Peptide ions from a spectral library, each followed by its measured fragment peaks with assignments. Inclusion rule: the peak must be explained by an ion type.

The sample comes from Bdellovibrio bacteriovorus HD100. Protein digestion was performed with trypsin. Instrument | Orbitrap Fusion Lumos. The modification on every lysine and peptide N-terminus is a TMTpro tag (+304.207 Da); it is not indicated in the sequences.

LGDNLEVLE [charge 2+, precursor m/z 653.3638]
148.060	7	y1
185.164	5	internal-VL-CO
213.160	3	internal-VL
243.134	4	y2-H2O
261.144	23	y2
305.215	3	tag ion
390.304	2	a1
418.299	19	b1
456.245	2	internal-NLEV
475.320	6	b2
590.347	22	b3
676.395	2	a4
686.378	2	b4-H2O
704.390	100	b4
789.481	7	a5
799.465	1	b5-H2O
817.474	37	b5
918.522	9	a6
929.489	4	b6-NH3
946.517	82	b6
1017.589	3	a7
1045.583	13	b7
Probability: 99%

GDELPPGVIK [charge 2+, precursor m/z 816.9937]
305.215	11	tag ion
362.235	9	b1
451.319	86	y1
457.802	21	y6 2+
477.260	16	b2
564.403	20	y2
578.313	11	a3
606.305	35	b3
691.394	15	a4
719.387	73	b4
720.494	12	y4
914.598	100	y6
Probability: 99%

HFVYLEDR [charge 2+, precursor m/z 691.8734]
175.119	100	y1
290.146	61	y2
305.214	41	tag ion
414.278	20	a1
419.186	12	y3
426.240	33	b4 2+
442.272	72	b1
532.272	12	y4
561.346	13	a2
589.341	67	b2
660.414	14	a3
688.409	56	b3
695.332	36	y5
794.402	22	y6
851.471	42	b4
941.469	53	y7
964.552	20	b5
Probability: 99%